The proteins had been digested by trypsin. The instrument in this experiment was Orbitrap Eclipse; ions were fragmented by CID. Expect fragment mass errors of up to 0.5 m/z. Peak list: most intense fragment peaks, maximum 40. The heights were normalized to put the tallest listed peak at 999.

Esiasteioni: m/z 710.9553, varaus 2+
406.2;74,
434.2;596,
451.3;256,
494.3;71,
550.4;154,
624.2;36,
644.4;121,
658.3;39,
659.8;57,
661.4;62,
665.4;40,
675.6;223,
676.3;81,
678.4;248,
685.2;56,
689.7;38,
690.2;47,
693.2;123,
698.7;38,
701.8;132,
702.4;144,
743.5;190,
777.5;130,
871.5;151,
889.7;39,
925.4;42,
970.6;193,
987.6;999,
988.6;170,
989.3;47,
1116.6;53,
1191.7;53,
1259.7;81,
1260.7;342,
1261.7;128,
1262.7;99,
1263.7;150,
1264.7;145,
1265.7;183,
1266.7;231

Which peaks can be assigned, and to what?
  406.2 a1
  434.2 b1
  451.3 y1
  494.3 y6 2+
  550.4 y2
  644.4 b3
  661.4 y3-NH3
  678.4 y3
  701.8 p-H2O 2+
  743.5 b4
  777.5 y4
  871.5 b5
  970.6 b6
  987.6 y6
  988.6 y6 13C

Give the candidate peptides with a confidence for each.
1. (tmtpro)-EPLVQVK(tmtpro) [99%]

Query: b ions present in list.
b1, b3, b4, b5 and b6.

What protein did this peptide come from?
Decarboxylase (KY5_2967c, A0A291Q925), residues 238 to 244.

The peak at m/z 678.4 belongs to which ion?
m/z 678.4, ion y3, the last 3 residues (QVK), charge 1+.

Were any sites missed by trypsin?
Missed cleavages: none.